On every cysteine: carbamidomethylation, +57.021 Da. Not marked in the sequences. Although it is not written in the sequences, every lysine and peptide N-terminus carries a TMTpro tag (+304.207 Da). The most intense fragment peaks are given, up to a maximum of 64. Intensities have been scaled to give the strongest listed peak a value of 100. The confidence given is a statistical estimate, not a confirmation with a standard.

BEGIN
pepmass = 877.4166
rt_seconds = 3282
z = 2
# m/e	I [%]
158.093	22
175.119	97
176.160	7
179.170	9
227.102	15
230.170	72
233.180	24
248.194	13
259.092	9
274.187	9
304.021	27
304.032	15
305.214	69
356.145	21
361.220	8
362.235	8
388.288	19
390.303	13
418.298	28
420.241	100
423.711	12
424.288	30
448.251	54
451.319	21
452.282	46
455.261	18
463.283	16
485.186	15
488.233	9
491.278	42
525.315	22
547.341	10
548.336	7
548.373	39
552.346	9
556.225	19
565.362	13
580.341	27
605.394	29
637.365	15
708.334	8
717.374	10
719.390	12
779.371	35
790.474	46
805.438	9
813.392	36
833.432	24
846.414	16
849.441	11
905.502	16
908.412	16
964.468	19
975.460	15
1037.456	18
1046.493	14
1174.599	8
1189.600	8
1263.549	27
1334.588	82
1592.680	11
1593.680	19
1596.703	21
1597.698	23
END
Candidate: DAPEEEAMESSVR (confidence 0.99)
Molecular formula: C65[13C]7H117N17[15N]2O29S | Calculated monoisotopic mass: 1752.8161 Da | Mass error: +1.5 ppm | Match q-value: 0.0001 | Source protein: Polymeric immunoglobulin receptor (Pigr, P15083) | Residues: 585-597 | Neutral mass: 1752.819 Da
Peak labels: 158.093 y1-NH3, 175.119 y1, 274.187 y2, 305.214 intact tag, 356.145 internal PEE, 361.220 y3, 420.241 b1, 448.251 y4, 463.283 a2, 485.186 internal PEEE, 491.278 b2, 556.225 internal PEEEA, 708.334 y6, 717.374 b4, 779.371 y7, 846.414 b5, 908.412 y8, 975.460 b6, 1037.456 y9, 1046.493 b7, 1263.549 y11, 1334.588 y12

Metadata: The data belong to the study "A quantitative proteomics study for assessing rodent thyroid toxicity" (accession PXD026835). Taxon: Rattus norvegicus. The enzyme used for digestion was trypsin. Acquisition: HCD on Q Exactive HF.